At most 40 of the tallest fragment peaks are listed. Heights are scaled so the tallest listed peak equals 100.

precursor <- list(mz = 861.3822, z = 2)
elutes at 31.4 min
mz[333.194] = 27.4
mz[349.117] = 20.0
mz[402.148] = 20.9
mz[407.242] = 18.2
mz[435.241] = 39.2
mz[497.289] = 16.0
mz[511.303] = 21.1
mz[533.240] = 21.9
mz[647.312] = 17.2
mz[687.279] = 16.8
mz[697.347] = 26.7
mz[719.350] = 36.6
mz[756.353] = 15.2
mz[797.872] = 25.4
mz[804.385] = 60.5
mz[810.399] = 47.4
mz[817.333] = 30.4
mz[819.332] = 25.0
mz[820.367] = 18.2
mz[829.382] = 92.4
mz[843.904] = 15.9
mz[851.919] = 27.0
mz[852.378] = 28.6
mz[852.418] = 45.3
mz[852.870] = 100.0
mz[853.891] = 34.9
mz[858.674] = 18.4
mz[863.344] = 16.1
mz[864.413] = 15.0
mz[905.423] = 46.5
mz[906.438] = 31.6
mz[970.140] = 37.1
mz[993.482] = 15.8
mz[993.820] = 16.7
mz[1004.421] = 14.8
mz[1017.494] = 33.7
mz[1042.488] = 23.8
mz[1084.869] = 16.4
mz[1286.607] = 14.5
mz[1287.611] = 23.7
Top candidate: C[Carbamidomethyl]TSAIM[Oxidation]HWGNSQWK (90%)
Mods: carbamidomethylation on C1 and oxidation on M6
Error: +2.8 ppm
Explained intensity: 38%
Bond coverage: 6 of 13
Neutral mass: 1720.750 Da
Stretches of unproven order: C1-S3, A4-I5, G9-Q12, W13-K14
Fragment matches:
333.194: y2
349.117: b3
402.148: b4-H2O
533.240: b5
719.350: y6
817.333: b7
829.382: precursor-CH4SO++
852.378: precursor-H2O++
852.870: precursor-NH3++
905.423: y7
1042.488: y8

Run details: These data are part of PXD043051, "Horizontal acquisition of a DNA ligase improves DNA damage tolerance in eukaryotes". The biological source of the sample is Adineta vaga. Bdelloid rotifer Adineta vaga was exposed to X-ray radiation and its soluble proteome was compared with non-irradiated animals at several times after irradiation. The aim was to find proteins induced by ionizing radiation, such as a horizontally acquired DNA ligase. Sample details: material: whole animal soluble protein extract. The digest was prepared with trypsin. Instrument = timsTOF Pro.